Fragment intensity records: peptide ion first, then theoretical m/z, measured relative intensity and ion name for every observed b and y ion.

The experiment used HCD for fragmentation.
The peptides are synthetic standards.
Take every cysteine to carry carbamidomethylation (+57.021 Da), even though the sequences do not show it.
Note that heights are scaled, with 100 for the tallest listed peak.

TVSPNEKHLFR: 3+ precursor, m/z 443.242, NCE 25
175.119 5 y1
201.123 39 b2
288.155 4 b3
415.238 4 y6^2
472.259 3 y7^2
520.785 23 y8^2
564.301 100 y9^2
572.330 5 y4
613.836 3 y10^2

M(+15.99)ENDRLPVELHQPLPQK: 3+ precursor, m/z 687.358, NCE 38
147.113 28 y1
275.171 14 y2
277.085 5 b2
331.632 5 b5^2
372.224 100 y3
388.174 7 b6^2
391.128 2 b3
424.243 4 y7^2
436.700 7 b7^2
485.308 27 y4
486.234 8 b8^2
506.155 2 b4
550.756 13 b9^2
582.361 25 y5
607.298 5 b10^2
675.827 9 b11^2
739.856 17 b12^2
775.340 17 b6
788.383 3 b13^2
847.478 5 y7
971.461 7 b8
1100.504 36 b9
1213.588 33 b10
1350.647 4 b11

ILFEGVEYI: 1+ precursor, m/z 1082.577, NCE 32
132.102 18 y1
227.175 100 b2
295.165 38 y2
374.244 46 b3
503.286 22 b4
560.308 28 b5
659.376 24 b6

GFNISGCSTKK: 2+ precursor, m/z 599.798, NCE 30
147.113 10 y1
205.097 21 b2
275.208 5 y2
319.140 41 b3
376.255 2 y3
384.189 1 y7^2
432.224 5 b4
440.731 2 y8^2
463.287 3 y4
497.753 23 y9^2
519.256 3 b5
571.287 4 y10^2
623.318 2 y5
680.340 27 y6
767.372 100 y7
880.456 28 y8
994.499 26 y9

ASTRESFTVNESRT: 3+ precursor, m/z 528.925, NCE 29
120.066 2 y1
159.076 2 b2
276.167 2 y2
303.646 5 y5^2
353.180 3 y6^2
363.199 22 y3
390.188 2 b7^2
403.704 1 y7^2
416.225 2 b4
440.712 10 b8^2
477.238 1 y8^2
490.246 2 b9^2
492.241 22 y4
520.754 1 y9^2
545.268 2 b5
547.267 1 b10^2
606.284 100 y5
611.789 1 b11^2
632.300 7 b6
663.326 1 y11^2
705.353 28 y6
713.850 6 y12^2
733.355 2 b13^2
757.366 3 y13^2
779.368 20 b7
806.400 9 y7
880.416 31 b8
979.484 8 b9
1093.527 1 b10

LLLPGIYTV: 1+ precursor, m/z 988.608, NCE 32
118.086 1 y1
219.134 5 y2
227.175 23 b2
340.259 6 b3
382.197 9 y3
437.312 1 b4
494.334 30 b5
495.281 1 y4
552.303 1 y5
607.418 9 b6
649.356 100 y6
762.440 15 y7
770.481 3 b7
871.529 1 b8

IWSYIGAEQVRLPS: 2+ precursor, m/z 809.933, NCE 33
203.103 25 y2
300.171 35 b2
316.187 3 y3
387.203 16 b3
472.288 13 y4
550.266 6 b4
571.356 6 y5
663.350 3 b5
699.415 12 y6
828.457 13 y7
899.495 13 y8
956.516 100 y9
1069.600 42 y10
1232.663 18 y11
1303.679 5 b11
1319.695 55 y12
1416.763 3 b12

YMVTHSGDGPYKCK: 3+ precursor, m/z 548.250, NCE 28
147.113 3 y1
295.111 24 b2
307.143 8 y2
316.647 1 b5^2
348.181 3 y5^2
360.163 1 b6^2
376.692 26 y6^2
394.180 3 b3
435.238 2 y3
446.187 1 b8^2
462.716 1 y8^2
474.698 1 b9^2
495.227 1 b4
506.232 5 y9^2
574.761 19 y10^2
598.302 2 y4
625.285 33 y11^2
632.286 1 b5
674.819 100 y12^2
695.354 2 y5
719.318 1 b6
740.340 37 y13^2
748.818 1 b13^2
752.376 7 y6
867.403 1 y7
891.367 7 b8
924.424 3 y8
948.388 2 b9
1011.456 5 y9
1148.515 1 y10
1208.504 1 b11

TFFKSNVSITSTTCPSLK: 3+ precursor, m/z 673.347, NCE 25
147.113 22 y1
249.123 18 b2
444.282 16 y4
447.223 26 y8^2
456.235 13 b8^2
497.747 14 y9^2
512.777 6 b9^2
554.289 9 y10^2
563.301 26 b10^2
597.805 9 y11^2
604.312 26 y5
705.360 44 y6
806.408 44 y7
824.430 21 b7
885.459 12 y16^2
893.440 100 y8
911.462 36 b8
994.487 71 y9
1024.546 20 b9
1107.571 8 y10

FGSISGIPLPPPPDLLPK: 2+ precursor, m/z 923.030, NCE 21
244.166 5 y2
292.129 1 b3
357.250 1 y3
405.213 2 b4
470.334 2 y4
487.289 2 y9^2
492.245 1 b5
549.267 7 b6
592.358 2 y11^2
662.351 35 b7
759.404 2 b8
779.466 1 y7
872.488 18 b9
876.519 3 y8
969.540 1 b10
973.572 33 y9
1066.593 1 b11
1086.656 1 y10
1183.708 100 y11
1353.814 3 y13
1440.846 2 y14
1601.894 4 b16

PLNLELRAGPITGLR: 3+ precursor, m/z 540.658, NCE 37
175.119 24 y1
211.144 15 b2
288.203 3 y2
325.187 9 b3
446.272 3 y4
527.330 31 y10^2
567.314 2 b5
591.851 17 y11^2
648.393 16 y12^2
656.409 5 y6
705.415 100 y13^2
713.430 9 y7
761.957 71 y14^2
784.468 9 y8

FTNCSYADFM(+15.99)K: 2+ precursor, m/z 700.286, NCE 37
147.113 40 y1
249.123 64 b2
294.148 88 y2
363.166 11 b3
441.217 100 y3
523.197 8 b4
556.244 71 y4
627.281 77 y5
790.344 47 y6
877.376 58 y7
1037.407 17 y8
1151.450 12 y9